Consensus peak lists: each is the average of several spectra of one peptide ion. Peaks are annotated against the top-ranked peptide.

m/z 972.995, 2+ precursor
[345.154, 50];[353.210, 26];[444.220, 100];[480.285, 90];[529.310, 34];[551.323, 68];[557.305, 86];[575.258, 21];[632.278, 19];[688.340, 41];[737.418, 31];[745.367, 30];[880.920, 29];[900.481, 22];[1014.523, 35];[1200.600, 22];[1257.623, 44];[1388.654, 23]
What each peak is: 480.285: y4, 551.323: y5 +A, 737.418: y7 +SV, 900.481: y8 +Y, 1014.523: y9 +N, 1200.600: y10 +W, 1257.623: y11 +G, 1388.654: y12 +M, 880.920: y15²⁺ +C[+57.0215]VL, 345.154: b3 +ALC[+57.0215], 444.220: b4 +V, 557.305: b5 +L, 688.340: b6 +M, 745.367: b7 +G, 529.310: a5
Best hit: ALC[+57.0215]VLMGWNYSVAPVHK - confident, 99%
Formula: C89H137N23O22S2; Order not fixed by the main ion series: A1-L2, S11-V12, P14-K17

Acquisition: The sample is from Zea mays. Ions fragmented via CID.